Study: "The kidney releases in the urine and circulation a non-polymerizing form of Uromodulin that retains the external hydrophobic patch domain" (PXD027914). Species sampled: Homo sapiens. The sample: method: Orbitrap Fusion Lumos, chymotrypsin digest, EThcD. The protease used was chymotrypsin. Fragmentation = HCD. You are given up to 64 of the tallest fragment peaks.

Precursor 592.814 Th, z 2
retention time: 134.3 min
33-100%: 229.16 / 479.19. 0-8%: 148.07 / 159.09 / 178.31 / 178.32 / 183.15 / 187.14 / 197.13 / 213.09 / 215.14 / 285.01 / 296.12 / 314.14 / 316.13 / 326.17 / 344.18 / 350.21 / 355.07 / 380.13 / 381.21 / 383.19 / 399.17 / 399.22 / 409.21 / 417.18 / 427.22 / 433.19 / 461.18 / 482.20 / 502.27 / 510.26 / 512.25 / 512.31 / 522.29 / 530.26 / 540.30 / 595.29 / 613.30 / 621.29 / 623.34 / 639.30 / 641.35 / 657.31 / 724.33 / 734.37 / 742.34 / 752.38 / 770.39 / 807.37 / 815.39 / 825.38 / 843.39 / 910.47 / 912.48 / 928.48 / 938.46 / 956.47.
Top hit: LTEWPDTIPL - near certain, 99%
Modifications: none
Share of listed intensity explained: 61%
Protein match: Prostaglandin reductase 1 (PTGR1, Q14914)
Taxon: Homo sapiens
Observed mass: 1183.613 Da
Residues whose order the peaks leave open: L1-T2, P5-D6, P9-L10
Explained peaks:
- 229.16: y2
- 296.12: int(PDT-18)
- 314.14: int(PDT)
- 427.22: int(PDTI)
- 326.17: b3-18
- 825.38: b7-18
- 530.26: b4
- 540.30: y5-18
- 938.46: b8-18
- 843.39: b7
- 956.47: b8
- 344.18: b3
- 215.14: b2
- 502.27: a4
- 197.13: b2-18
- 417.18: int(TEW)
- 159.09: W immonium
- 928.48: a8
- 213.09: int(PD)
- 187.14: a2
- 724.33: b6-18
- 815.39: a7
- 399.17: int(WPD)
- 742.34: b6
- 316.13: int(EW)
- 512.25: b4-18